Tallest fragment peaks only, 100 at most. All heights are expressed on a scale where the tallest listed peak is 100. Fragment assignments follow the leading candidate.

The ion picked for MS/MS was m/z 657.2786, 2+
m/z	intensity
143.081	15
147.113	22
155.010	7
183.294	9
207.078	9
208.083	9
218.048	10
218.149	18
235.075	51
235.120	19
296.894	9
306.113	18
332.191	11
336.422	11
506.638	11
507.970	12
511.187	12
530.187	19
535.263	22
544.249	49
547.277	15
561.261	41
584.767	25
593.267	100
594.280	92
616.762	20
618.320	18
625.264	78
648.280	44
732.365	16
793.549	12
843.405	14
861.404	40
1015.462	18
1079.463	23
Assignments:
  147.11 y1
  218.15 y2
  332.19 y3
  547.28 y5
  618.32 y6
  732.37 y7
  861.40 y8
  1079.46 y10
  235.08 b2
  306.11 b3
  843.41 y8-H2O
  207.08 a2
  648.28 p-H2O²⁺
Possible peptides:
#1 M(+15.99)SAM(+15.99)ENATNNAK, 0.99
Modifications: oxidation on M1 and oxidation on M4
Molecular formula: C49H84N16O22S2
Precursor mass error: +3.0 ppm
Matched intensity: 33%
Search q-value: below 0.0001
Protein match: ATP synthase gamma chain (atpG, Q6MGM6)
Protein's organism: Bdellovibrio bacteriovorus
Order not fixed by the main ion series: M1-S2, T8-N9

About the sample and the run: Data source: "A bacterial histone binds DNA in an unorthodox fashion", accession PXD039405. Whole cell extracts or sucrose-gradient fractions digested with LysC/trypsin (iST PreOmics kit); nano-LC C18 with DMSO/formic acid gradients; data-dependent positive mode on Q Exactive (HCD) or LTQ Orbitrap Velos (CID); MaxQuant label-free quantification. enzyme=trypsin. For these spectra the fragmentation method was HCD.